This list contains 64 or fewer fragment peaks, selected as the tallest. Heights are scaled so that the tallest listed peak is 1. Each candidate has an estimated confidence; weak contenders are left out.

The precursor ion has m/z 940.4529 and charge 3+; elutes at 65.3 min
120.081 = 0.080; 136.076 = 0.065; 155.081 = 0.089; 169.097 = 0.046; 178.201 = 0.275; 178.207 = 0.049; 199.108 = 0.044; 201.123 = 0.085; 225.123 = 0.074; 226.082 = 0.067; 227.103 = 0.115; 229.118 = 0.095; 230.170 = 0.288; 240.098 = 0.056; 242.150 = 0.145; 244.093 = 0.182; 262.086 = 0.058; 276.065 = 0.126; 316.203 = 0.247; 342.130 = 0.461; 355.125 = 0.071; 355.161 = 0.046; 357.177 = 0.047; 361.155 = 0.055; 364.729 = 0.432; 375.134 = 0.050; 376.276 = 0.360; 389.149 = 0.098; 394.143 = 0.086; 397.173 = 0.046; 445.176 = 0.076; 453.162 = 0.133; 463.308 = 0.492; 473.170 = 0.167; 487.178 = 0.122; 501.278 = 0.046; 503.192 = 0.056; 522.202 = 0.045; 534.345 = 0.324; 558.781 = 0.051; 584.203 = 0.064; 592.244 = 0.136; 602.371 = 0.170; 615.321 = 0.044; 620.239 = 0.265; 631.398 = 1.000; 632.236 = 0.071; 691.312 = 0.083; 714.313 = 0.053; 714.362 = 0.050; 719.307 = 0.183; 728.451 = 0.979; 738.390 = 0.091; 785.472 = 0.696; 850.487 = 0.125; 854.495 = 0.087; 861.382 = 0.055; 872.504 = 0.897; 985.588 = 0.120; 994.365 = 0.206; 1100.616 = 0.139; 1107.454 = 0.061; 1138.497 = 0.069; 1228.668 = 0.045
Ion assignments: y1 +K(tmt) at 376.276, y2 +S at 463.308, y3 +A at 534.345, y4 +P at 631.398, y4 2+ at 316.203, y5 +P at 728.451, y5 2+ at 364.729, y6 +G at 785.472, y7 +S at 872.504, y8 +I at 985.588, y9 +D at 1100.616, y10 +Q at 1228.668, b2 +IQ at 242.150, b6 at 714.313, b7 +F at 861.382, y7-H2O at 854.495, b2-NH3 at 225.123, GP internal at 155.081, PA internal at 169.097, PE-CO internal at 199.108, IS internal at 201.123, NE-H2O internal at 226.082, PE internal at 227.103, DI internal at 229.118, NE internal at 244.093, C(cam)D internal at 276.065, PED internal at 342.130, QPE internal at 355.161, INE internal at 357.177, VC(cam)D internal at 375.134, C(cam)DI internal at 389.149, DMF internal at 394.143, PEDM internal at 473.170, NEQD internal at 487.178, C(cam)DIN internal at 503.192, FVC(cam)D internal at 522.202, PEDMF internal at 620.239, PEDMFV internal at 719.307, imm F at 120.081, whole tag at 230.170
Call: IQPEDMFVC(cam)DINEQDISGPPASK(tmt) 99%
PTMs: carbamidomethylation on C9 and a TMT 6/10/11-plex tag on K23; Elemental formula: C118[13C]4H192N29[15N]O42S2; Calculated monoisotopic mass: 2818.3356 Da; Precursor mass error: +0.4 ppm; Explained intensity: 81%; Cleavages seen: 13 of 22; Taxon: Mus musculus; Residues whose order the peaks leave open: I1-Q2, P3-M6, V8-E13

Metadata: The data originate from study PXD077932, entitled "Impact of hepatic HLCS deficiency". This one is from Mus musculus. Proteolysis: trypsin. The measurements used Orbitrap Fusion Lumos as the mass spectrometer and HCD for fragmentation.